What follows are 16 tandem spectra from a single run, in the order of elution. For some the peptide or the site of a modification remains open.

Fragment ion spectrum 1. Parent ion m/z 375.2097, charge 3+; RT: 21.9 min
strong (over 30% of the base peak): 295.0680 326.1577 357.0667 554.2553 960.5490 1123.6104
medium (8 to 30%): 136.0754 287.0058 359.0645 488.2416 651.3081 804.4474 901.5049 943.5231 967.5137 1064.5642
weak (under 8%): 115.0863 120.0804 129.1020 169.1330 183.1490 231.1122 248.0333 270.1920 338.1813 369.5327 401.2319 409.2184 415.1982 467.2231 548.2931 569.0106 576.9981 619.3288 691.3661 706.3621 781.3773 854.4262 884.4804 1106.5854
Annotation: 338.1813 is y(2) +RY | 409.2184 is y(3) +A | 854.4262 is y(7) | 967.5137 is y(8) +L | 270.1920 is b(2) +RL | 401.2319 is b(3) +M | 548.2931 is y(4)-NH3 | 619.3288 is y(5)-NH3 | 706.3621 is y(6)-NH3 | 369.5327 is p-NH3^3+ | 1123.6104 is p | 136.0754 is immonium Y
Hits:
  RLMSARARY 0.90
Mods: none | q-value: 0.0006 | Source protein: Rap guanine nucleotide exchange factor 6 (RAPGEF6, Q8TEU7) | Protein positions: 47-55 | Taxon: Homo sapiens | Precursor neutral mass: 1122.607 Da | Order not fixed by the main ion series: S4-R6, R8-Y9

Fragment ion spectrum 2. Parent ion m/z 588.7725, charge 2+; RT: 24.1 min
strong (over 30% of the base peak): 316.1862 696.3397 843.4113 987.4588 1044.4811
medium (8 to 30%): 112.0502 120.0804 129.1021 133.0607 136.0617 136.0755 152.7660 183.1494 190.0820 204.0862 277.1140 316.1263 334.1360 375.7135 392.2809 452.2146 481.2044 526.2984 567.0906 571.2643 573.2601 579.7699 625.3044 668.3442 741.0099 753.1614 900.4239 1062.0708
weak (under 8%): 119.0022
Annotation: 133.0607 is y(1) +N | 190.0820 is y(2) +G | 277.1140 is y(3) +S | 334.1360 is y(4) +G | 481.2044 is y(5) +F | 625.3044 is b(5) | 696.3397 is b(6) +A | 843.4113 is b(7) +F | 900.4239 is b(8) +G | 987.4588 is b(9) +S | 1044.4811 is b(10) +G | 316.1263 is y(4)-H2O | 668.3442 is a(6) | 579.7699 is p-H2O^2+ | 120.0804 is immonium F
Hits:
  REPNQAFGSGN 0.99
Mods: none | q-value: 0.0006 | Source protein: TAR DNA-binding protein 43 (TARDBP, Q13148) | Protein positions: 361-371 | Taxon: Homo sapiens | Precursor neutral mass: 1175.530 Da | Order not fixed by the main ion series: R1-Q5

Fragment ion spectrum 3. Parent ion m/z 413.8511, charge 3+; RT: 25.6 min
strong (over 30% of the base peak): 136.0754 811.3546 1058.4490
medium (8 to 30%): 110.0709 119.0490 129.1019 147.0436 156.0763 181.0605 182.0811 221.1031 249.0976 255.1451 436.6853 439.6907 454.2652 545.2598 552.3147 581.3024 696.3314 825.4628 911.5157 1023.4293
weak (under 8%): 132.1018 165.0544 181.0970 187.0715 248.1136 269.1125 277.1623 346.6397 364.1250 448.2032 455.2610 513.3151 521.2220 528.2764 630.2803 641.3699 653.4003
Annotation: 182.0811 is y(1) +Y | 269.1125 is y(2) +S | 581.3024 is y(5) +GRV | 696.3314 is y(6) +D | 811.3546 is y(7) +D | 436.6853 is b(7)^2+ | 521.2220 is b(9)-NH3^2+ | 110.0709 is immonium H | 136.0754 is immonium Y
Hits:
  YQHDDGRVSY 0.99
Mods: none | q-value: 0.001 | Source protein: Glia maturation factor beta (GMFB, P60983) | Protein positions: 75-84 | Taxon: Homo sapiens | Precursor neutral mass: 1238.531 Da | Order not fixed by the main ion series: Y1-H3, G6-R7

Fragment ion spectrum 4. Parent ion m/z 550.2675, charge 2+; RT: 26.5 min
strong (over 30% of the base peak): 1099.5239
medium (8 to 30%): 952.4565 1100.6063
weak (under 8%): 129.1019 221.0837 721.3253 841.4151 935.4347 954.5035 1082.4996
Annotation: 721.3253 is b(6) | 1099.5239 is p
Hits:
  RQYGSEGRF 0.60
Precursor neutral mass: 1098.520 Da

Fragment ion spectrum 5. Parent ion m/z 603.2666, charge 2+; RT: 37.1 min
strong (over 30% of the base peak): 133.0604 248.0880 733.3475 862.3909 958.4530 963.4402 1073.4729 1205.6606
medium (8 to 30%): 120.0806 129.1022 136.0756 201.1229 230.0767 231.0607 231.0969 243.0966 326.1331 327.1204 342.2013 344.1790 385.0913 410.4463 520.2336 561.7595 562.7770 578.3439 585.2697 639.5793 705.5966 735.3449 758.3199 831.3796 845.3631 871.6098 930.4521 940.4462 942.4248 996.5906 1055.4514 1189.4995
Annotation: 133.0604 is y(1) +N | 248.0880 is y(2) +D | 733.3475 is y(6) | 862.3909 is y(7) +E | 963.4402 is y(8) +T | 243.0966 is b(2) +(ac)-AE | 845.3631 is b(7) | 958.4530 is b(8) +L | 1073.4729 is b(9) +D | 230.0767 is y(2)-H2O | 231.0607 is y(2)-NH3 | 326.1331 is b(3)-H2O | 940.4462 is b(8)-H2O | 1055.4514 is b(9)-H2O | 930.4521 is a(8) | 201.1229 is internal SL | 231.0969 is internal ET
Hits:
  (ac)-AETEERSLDN 0.99
Mods: acetylation on the N-terminus | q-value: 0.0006 | Source protein: Protein CDV3 homolog (CDV3, Q9UKY7) | Protein positions: 2-11 | Taxon: Homo sapiens | Precursor neutral mass: 1204.519 Da | Order not fixed by the main ion series: A1-E2, E5-S7

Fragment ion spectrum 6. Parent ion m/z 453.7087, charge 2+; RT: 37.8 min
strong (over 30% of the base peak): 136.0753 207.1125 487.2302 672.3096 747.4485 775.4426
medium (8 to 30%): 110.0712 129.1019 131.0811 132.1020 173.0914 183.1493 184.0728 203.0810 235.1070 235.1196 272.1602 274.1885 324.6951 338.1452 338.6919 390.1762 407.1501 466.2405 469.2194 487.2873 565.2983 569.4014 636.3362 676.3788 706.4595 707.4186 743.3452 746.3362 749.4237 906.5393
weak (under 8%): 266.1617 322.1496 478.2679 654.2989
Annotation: 390.1762 is y(3) +HSF | 487.2302 is y(4) +P | 672.3096 is y(6) +AN | 743.3452 is y(7) +A | 235.1070 is b(2) +YA | 654.2989 is b(6) | 469.2194 is y(4)-H2O | 207.1125 is a(2) | 322.1496 is internal PHS | 110.0712 is immonium H | 136.0753 is immonium Y
Hits:
  YAANPHSF 0.99
Mods: none | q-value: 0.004 | Source protein: Suppressor of SWI4 1 homolog (PPAN, Q9NQ55) | Protein positions: 25-32 | Taxon: Homo sapiens | Precursor neutral mass: 905.403 Da | Order not fixed by the main ion series: A3-N4, S7-F8

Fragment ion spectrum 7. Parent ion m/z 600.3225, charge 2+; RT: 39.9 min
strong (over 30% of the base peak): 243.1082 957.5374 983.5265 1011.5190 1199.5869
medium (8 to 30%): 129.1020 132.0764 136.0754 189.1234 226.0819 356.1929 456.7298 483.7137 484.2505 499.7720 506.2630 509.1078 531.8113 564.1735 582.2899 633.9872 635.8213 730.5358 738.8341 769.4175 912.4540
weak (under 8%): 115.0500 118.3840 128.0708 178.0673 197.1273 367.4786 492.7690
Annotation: 189.1234 is y(2) +IG | 957.5374 is y(9) | 243.1082 is b(2) +NQ | 356.1929 is b(3) +L | 484.2505 is b(4) +Q | 912.4540 is b(8) | 456.7298 is b(8)^2+ | 1011.5190 is b(9) +V | 506.2630 is b(9)^2+ | 226.0819 is b(2)-NH3 | 983.5265 is a(9)
Hits:
  NQLQEGKNVIG 0.99
Mods: none | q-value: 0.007 | Source protein: Transgelin-2 (TAGLN2, P37802) | Protein positions: 165-175 | Taxon: Homo sapiens | Precursor neutral mass: 1198.630 Da | Order not fixed by the main ion series: N1-Q2, E5-N8, I10-G11

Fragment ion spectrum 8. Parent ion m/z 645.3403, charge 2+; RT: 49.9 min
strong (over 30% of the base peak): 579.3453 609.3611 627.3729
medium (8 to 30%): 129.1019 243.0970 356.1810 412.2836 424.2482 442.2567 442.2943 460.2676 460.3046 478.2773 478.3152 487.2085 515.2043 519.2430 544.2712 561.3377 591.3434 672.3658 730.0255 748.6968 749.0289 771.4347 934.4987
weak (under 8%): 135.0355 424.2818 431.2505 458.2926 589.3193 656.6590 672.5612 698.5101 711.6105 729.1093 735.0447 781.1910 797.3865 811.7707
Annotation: 544.2712 is y(5) | 672.3658 is y(6) +K | 771.4347 is y(7) +V | 934.4987 is y(8) +Y | 243.0970 is b(2) +(ac)-AE | 356.1810 is b(3) +L | 519.2430 is b(4) +Y
Hits:
  (ac)-AELYVKPGNKE 0.90
Mods: acetylation on the N-terminus | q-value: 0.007 | Source protein: Steroid receptor RNA activator 1 (SRA1, Q9HD15) | Protein positions: 2-12 | Taxon: Homo sapiens | Precursor neutral mass: 1288.666 Da | Order not fixed by the main ion series: A1-E2, P7-E11

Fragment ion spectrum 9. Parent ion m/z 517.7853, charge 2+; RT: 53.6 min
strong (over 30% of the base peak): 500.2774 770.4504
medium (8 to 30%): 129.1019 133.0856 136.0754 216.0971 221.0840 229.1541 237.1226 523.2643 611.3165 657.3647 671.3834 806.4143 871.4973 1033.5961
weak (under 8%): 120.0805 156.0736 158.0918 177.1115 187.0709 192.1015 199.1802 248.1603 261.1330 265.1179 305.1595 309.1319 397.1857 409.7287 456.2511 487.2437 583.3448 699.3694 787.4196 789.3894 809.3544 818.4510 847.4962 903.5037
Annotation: 229.1541 is y(2) +PL | 657.3647 is y(6) | 770.4504 is y(7) +I | 871.4973 is y(8) +T | 265.1179 is b(2) +YT | 806.4143 is b(7) | 789.3894 is b(7)-NH3 | 237.1226 is a(2) | 136.0754 is immonium Y
Hits:
  YTIARSNPL 0.99
Mods: none | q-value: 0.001 | Source protein: Tyrosine-protein kinase transmembrane receptor ROR2 (ROR2, Q01974) | Protein positions: 268-276 | Taxon: Homo sapiens | Precursor neutral mass: 1033.556 Da | Order not fixed by the main ion series: A4-N7, P8-L9

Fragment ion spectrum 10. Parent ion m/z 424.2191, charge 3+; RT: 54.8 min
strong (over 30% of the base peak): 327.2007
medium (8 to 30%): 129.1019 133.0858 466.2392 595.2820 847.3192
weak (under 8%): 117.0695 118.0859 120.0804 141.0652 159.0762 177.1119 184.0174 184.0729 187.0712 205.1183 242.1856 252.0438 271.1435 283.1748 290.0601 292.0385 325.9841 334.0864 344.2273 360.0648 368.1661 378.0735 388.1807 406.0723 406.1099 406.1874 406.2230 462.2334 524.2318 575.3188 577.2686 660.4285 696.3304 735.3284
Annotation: 466.2392 is y(3) +QRY | 595.2820 is y(4) +E | 696.3304 is y(5) +T | 462.2334 is b(4) | 575.3188 is b(5) +L | 577.2686 is y(4)-H2O | 120.0804 is immonium F
Hits:
  KAFDLTEQRY 0.90
Mods: none | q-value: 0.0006 | Source protein: Serine/threonine-protein kinase tousled-like 2 (TLK2, Q86UE8) | Protein positions: 478-487 | Taxon: Homo sapiens | Precursor neutral mass: 1269.635 Da | Order not fixed by the main ion series: K1-D4, Q8-Y10

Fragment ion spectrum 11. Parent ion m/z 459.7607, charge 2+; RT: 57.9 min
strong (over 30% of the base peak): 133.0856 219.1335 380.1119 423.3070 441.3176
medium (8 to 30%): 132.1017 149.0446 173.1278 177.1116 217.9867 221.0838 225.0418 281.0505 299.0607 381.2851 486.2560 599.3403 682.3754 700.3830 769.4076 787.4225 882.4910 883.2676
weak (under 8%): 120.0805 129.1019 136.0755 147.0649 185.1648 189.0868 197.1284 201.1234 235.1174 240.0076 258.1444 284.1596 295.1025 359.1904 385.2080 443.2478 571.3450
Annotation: 132.1017 is y(1) +L | 219.1335 is y(2) +S | 258.1444 is b(2) +KE | 486.2560 is b(4) +VE | 599.3403 is b(5) +I | 700.3830 is b(6) +T | 787.4225 is b(7) +S | 201.1234 is y(2)-H2O | 235.1174 is b(4)-NH3^2+ | 682.3754 is b(6)-H2O | 769.4076 is b(7)-H2O | 385.2080 is b(7)-H2O^2+ | 571.3450 is a(5) | 443.2478 is internal VEIT
Hits:
  KEVEITSL 0.95
Mods: none | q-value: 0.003 | Source protein: GRIP and coiled-coil domain-containing protein 1 (GCC1, Q96CN9) | Protein positions: 663-670 | Taxon: Homo sapiens | Precursor neutral mass: 917.507 Da | Order not fixed by the main ion series: K1-E2, V3-E4

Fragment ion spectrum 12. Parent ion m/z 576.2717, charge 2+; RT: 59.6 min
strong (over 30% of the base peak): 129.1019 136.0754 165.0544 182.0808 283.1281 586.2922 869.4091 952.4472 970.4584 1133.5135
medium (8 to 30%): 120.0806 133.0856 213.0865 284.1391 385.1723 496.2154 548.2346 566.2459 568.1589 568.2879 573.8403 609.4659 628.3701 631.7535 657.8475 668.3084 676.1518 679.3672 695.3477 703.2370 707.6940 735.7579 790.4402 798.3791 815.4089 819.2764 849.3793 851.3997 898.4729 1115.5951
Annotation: 182.0808 is y(1) +Y | 283.1281 is y(2) +T | 566.2459 is y(5) +PDA | 849.3793 is y(7) +PW | 586.2922 is b(5) | 798.3791 is b(7) +PD | 869.4091 is b(8) +A | 970.4584 is b(9) +T | 548.2346 is y(5)-H2O | 568.2879 is b(5)-H2O | 851.3997 is b(8)-H2O | 952.4472 is b(9)-H2O | 213.0865 is internal PD | 284.1391 is internal PW | 385.1723 is internal PDAT | 496.2154 is internal PWPD | 136.0754 is immonium Y
Hits:
  SSKPWPDATY 0.99
Mods: none | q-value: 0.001 | Source protein: Thyroid hormone receptor-associated protein 3 (THRAP3, Q9Y2W1) | Protein positions: 219-228 | Taxon: Homo sapiens | Precursor neutral mass: 1150.529 Da | Order not fixed by the main ion series: S1-K3, P4-W5, P6-D7

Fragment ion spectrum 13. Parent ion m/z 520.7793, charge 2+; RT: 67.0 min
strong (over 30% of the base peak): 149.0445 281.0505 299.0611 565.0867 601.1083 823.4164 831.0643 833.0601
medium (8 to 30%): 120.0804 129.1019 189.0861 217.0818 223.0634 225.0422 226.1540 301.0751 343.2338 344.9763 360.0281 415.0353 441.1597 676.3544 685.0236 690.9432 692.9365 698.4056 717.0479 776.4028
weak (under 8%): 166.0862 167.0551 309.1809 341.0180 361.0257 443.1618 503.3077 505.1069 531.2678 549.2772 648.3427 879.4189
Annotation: 166.0862 is y(1) +F | 676.3544 is y(6) | 549.2772 is b(5) | 648.3427 is b(6) +V | 776.4028 is b(7) +Q | 531.2678 is b(5)-H2O | 120.0804 is immonium F
Hits:
  HQVPSVQVF 0.90
Mods: none | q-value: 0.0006 | Source protein: Interleukin-6 receptor subunit beta (IL6ST, P40189) | Protein positions: 769-777 | Taxon: Homo sapiens | Precursor neutral mass: 1039.544 Da | Order not fixed by the main ion series: H1-V3, P4-S5

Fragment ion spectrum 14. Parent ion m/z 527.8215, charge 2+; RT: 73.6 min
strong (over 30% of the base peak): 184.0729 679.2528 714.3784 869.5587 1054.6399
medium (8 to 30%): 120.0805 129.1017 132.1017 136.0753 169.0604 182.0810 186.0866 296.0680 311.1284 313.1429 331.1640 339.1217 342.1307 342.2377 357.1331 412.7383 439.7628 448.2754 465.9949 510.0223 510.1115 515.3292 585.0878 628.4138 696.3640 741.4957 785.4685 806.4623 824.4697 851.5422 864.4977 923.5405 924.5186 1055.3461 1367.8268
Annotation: 132.1017 is y(1) +L | 515.3292 is y(4) +RQV | 628.4138 is y(5) +L | 741.4957 is y(6) +L | 869.5587 is y(7) +Q | 186.0866 is b(2) +GQ | 824.4697 is b(7) | 412.7383 is b(7)^2+ | 923.5405 is b(8) +V | 169.0604 is b(2)-NH3 | 806.4623 is b(7)-H2O | 1054.6399 is p
Hits:
  GQQLLRQVL 0.99
Mods: none | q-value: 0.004 | Source protein: Epithelial splicing regulatory protein 2 (ESRP2, Q9H6T0) | Protein positions: 132-140 | Taxon: Homo sapiens | Precursor neutral mass: 1053.628 Da | Order not fixed by the main ion series: G1-Q2, R6-Q7

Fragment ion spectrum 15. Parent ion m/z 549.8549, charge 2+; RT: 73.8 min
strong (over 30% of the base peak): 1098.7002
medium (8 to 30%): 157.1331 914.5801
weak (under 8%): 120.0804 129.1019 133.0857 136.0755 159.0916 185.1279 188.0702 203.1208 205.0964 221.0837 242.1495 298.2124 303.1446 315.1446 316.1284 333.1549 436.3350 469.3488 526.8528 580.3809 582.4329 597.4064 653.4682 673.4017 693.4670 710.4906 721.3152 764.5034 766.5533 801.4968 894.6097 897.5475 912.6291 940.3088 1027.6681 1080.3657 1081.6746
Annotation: 205.0964 is y(1) +W | 333.1549 is y(2) +Q | 673.4017 is y(5) +KVI | 801.4968 is y(6) +K | 914.5801 is y(7) +L | 1027.6681 is y(8) +I | 185.1279 is b(2) +AI | 298.2124 is b(3) +L | 653.4682 is b(6) +KKV | 766.5533 is b(7) +I | 894.6097 is b(8) +Q | 315.1446 is y(2)-H2O | 316.1284 is y(2)-NH3 | 897.5475 is y(7)-NH3 | 157.1331 is a(2) | 1098.7002 is p | 469.3488 is internal LKKV | 159.0916 is immonium W
Hits:
  AILKKVIQW 0.99
Mods: none | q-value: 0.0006 | Source protein: S-phase kinase-associated protein 1 (SKP1, P63208) | Protein positions: 53-61 | Taxon: Homo sapiens | Precursor neutral mass: 1097.695 Da | Order not fixed by the main ion series: K5-V6

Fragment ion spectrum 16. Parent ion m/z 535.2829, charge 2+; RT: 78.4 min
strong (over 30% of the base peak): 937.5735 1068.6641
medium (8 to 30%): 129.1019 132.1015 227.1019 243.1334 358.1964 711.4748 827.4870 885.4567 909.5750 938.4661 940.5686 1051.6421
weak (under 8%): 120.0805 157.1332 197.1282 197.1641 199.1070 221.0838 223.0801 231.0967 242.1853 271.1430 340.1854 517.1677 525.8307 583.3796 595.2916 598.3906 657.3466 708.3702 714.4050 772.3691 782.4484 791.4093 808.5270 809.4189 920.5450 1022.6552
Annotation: 132.1015 is y(1) +L | 595.2916 is b(5) | 708.3702 is b(6) +I | 809.4189 is b(7) +T | 938.4661 is b(8) +E | 243.1334 is y(2)-H2O | 791.4093 is b(7)-H2O
Hits:
  KMTAYITEL 0.90
Mods: none | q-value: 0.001 | Source protein: Aryl hydrocarbon receptor nuclear translocator (ARNT, P27540) | Protein positions: 104-112 | Taxon: Homo sapiens | Precursor neutral mass: 1068.551 Da | Order not fixed by the main ion series: K1-Y5
Another precursor seems to contribute: KLLKDLPEL, 2+, precursor 534.84. Ions: 242.1853 is b(2) | 358.1964 is y(3) | 598.3906 is b(5) | 711.4748 is b(6) | 714.4050 is y(6) | 808.5270 is b(7) | 827.4870 is y(7) | 937.5735 is b(8) | 940.5686 is y(8)

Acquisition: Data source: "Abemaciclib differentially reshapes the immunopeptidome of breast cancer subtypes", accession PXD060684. Sample: Homo sapiens. The study examines how the CDK4/6 inhibitor abemaciclib remodels the MHC class I immunopeptidome of breast cancer cells. This dataset covers HR+ CAMA-1 cells treated with abemaciclib or DMSO vehicle, with MHC-I associated peptides analysed by label-free LC-MS/MS. Recorded for this sample: strain: CAMA-1; material: cell line; health: breast adenocarcinoma (HR+); treatment: abemaciclib. Take into account that no protease digestion was applied to these peptides. These spectra were measured on LTQ FT.